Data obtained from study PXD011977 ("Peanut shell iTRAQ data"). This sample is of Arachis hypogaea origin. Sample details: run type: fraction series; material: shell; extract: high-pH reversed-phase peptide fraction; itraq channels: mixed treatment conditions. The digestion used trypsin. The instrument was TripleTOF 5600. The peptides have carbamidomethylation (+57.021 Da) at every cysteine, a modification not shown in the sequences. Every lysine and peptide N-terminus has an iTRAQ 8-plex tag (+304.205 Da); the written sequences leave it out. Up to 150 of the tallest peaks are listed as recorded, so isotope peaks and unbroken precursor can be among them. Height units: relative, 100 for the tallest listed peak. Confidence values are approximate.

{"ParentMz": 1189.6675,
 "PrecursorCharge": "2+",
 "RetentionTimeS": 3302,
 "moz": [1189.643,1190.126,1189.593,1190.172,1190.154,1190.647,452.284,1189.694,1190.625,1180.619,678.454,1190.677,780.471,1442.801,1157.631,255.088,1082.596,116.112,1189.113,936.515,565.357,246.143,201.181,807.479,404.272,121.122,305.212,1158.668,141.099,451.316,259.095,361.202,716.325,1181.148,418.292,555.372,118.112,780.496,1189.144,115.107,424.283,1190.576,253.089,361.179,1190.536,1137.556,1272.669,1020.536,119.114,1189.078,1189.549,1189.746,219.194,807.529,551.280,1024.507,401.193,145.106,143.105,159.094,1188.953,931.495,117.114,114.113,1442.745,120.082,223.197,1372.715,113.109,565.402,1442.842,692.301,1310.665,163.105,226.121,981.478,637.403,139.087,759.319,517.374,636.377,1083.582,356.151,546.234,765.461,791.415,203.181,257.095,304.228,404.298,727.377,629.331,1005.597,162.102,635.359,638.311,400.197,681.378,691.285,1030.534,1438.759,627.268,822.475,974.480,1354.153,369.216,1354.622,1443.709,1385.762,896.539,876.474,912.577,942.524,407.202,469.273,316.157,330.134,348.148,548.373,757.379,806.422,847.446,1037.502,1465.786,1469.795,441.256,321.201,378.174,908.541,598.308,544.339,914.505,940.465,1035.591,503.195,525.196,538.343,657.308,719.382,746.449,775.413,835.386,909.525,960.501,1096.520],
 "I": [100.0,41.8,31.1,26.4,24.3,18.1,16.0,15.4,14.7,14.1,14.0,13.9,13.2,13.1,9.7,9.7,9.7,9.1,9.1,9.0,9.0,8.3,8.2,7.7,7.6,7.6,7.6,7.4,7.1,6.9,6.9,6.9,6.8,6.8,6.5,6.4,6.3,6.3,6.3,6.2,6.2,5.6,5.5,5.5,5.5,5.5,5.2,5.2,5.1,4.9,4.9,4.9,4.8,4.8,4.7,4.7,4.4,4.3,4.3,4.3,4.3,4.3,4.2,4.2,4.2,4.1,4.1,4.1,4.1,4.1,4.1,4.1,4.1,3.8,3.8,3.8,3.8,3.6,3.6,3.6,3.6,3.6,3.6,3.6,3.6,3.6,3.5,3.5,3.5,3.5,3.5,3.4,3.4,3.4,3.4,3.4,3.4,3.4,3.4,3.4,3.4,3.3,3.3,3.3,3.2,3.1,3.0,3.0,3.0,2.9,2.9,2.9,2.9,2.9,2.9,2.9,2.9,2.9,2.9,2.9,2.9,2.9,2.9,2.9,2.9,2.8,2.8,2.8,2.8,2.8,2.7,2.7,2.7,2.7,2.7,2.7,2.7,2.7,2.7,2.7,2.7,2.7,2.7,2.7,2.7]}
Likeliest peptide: FLLEEGLDFTEPQPGLLR
Conf.: 99%
Modified residues: only the fixed ones
Monoisotopic mass: 2377.2836 Da
Share of listed intensity explained: 18%
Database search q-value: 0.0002
Organism: Arachis hypogaea
Observed mass: 2377.320 Da
Order not fixed by the main ion series: F9-T10, P12-Q13, P14-R18
Fragment matches: 555.372 is y5, 780.471 is y7, 909.525 is y8, 1157.631 is y10, 1272.669 is y11, 1385.762 is y12, 1442.745 is y13, 452.284 is b1, 565.357 is b2, 678.454 is b3, 807.479 is b4, 1469.795 is b10, 538.343 is y5-NH3, 424.283 is a1, 1181.148 is parent-NH3^2+, 305.212 is intact tag, 113.109 is reporter ion, 114.113 is reporter ion, 115.107 is reporter ion, 116.112 is reporter ion, 117.114 is reporter ion, 118.112 is reporter ion, 119.114 is reporter ion, 121.122 is reporter ion